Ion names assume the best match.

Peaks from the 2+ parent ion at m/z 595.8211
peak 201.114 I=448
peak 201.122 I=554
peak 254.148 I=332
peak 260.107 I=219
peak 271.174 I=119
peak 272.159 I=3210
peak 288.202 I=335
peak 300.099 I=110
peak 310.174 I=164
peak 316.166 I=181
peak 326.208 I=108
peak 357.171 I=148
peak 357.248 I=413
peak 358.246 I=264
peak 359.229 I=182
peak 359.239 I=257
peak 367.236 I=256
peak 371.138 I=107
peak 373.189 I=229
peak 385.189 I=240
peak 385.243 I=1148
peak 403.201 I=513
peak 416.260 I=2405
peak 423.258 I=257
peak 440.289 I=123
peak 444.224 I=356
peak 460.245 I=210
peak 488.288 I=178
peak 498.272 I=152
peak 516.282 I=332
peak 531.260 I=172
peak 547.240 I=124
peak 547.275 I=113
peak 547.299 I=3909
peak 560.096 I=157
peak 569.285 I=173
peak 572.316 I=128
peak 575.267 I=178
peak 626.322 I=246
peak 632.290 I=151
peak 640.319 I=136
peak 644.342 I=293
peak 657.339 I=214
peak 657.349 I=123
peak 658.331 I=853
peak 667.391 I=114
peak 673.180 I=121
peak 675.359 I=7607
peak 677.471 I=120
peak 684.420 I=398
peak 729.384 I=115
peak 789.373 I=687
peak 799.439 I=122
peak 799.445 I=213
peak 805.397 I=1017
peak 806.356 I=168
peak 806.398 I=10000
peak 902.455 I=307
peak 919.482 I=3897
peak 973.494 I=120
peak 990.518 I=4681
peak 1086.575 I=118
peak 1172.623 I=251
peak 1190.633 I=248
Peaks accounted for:
288.20 y2+
359.24 y3+
416.26 y4+
547.30 y5+
675.36 y6+
806.40 y7+
919.48 y8+
460.25 y8++
990.52 y9+
201.12 b2+
272.16 b3+
385.24 b4+
516.28 b5+
644.34 b6+
271.17 y2-NH3+
658.33 y6-NH3+
789.37 y7-NH3+
902.46 y8-NH3+
973.49 y9-NH3+
1086.58 y10-NH3+
254.15 b3-H2O+
367.24 b4-H2O+
498.27 b5-H2O+
357.25 a4+
488.29 a5+
1190.63 prec+
260.11 internal MQ
316.17 internal ALM
373.19 internal LMQ
444.22 internal ALMQ
Best hit: SLALMQMGAIR
Reliability: very strong, 99%
Elemental formula: C50H91N15O14S2; Calculated monoisotopic mass: 1189.6311 Da; Precursor mass error: -2.9 ppm; Matched intensity: 86%; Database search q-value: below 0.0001; Neutral mass: 1189.628 Da

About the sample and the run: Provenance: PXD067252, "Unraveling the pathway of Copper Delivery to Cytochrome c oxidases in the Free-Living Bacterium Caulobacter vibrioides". organism=Caulobacter vibrioides NA1000. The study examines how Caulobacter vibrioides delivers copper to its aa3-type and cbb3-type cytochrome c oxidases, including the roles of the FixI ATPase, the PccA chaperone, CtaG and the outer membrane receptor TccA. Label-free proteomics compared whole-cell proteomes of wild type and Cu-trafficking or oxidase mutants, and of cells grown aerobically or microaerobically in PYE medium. Recorded for this sample: strain: NA1000; material: whole cells. Proteins were proteolysed with trypsin. Measurements were performed with timsTOF Pro as the instrument.